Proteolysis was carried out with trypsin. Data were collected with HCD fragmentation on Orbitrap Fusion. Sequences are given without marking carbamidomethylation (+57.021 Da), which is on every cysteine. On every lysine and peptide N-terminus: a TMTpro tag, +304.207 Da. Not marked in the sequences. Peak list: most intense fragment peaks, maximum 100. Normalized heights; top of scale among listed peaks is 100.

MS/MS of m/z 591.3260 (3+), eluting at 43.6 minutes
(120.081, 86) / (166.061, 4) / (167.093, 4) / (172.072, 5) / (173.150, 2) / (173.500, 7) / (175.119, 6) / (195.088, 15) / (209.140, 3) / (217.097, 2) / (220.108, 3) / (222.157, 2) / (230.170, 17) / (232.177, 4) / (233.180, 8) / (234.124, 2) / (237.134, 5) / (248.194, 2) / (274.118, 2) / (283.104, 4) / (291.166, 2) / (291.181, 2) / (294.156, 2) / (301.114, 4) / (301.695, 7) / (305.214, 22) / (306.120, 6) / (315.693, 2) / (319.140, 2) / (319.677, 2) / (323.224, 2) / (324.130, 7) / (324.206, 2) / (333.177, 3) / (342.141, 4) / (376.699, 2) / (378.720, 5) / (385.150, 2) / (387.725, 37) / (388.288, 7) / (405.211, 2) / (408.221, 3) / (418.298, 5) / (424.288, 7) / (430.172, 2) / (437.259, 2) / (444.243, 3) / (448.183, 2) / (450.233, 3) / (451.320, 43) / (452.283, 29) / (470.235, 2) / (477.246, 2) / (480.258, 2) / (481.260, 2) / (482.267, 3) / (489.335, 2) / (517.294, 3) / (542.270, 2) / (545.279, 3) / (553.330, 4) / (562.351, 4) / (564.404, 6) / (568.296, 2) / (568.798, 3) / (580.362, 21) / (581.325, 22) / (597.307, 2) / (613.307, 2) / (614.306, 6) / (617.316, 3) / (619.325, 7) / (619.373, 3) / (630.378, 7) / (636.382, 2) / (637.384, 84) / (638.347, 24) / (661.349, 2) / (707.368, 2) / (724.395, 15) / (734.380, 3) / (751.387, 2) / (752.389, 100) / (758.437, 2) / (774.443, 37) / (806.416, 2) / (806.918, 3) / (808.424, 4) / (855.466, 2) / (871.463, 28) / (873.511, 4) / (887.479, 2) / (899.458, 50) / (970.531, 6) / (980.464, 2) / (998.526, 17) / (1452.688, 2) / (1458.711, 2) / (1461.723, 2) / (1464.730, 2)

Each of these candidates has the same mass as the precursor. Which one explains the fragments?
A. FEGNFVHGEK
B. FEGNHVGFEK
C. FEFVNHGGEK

A
Matched b and y ions stand at 14 for A, 6 for B and 6 for C.

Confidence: confident, 99%
Ions assigned: 451.32 y1, 580.36 y2, 637.38 y3, 774.44 y4, 387.73 y4++, 873.51 y5, 437.26 y5++, 452.28 b1, 581.33 b2, 638.35 b3, 752.39 b4, 899.46 b5, 998.53 b6, 568.30 b7++, 562.35 y2-H2O, 619.37 y3-H2O, 378.72 y4-H2O++, 734.38 b4-H2O, 424.29 a1, 553.33 a2, 724.40 a4, 871.46 a5, 970.53 a6, 167.09 internal HG-CO, 172.07 internal GN, 195.09 internal HG, 209.14 internal VH-CO, 237.13 internal VH, 283.10 internal EGN-H2O, 294.16 internal VHG, 301.11 internal EGN, 306.12 internal HGE-H2O, 319.14 internal GNF, 324.13 internal HGE, 448.18 internal EGNF, 120.08 imm(F), 305.21 whole tag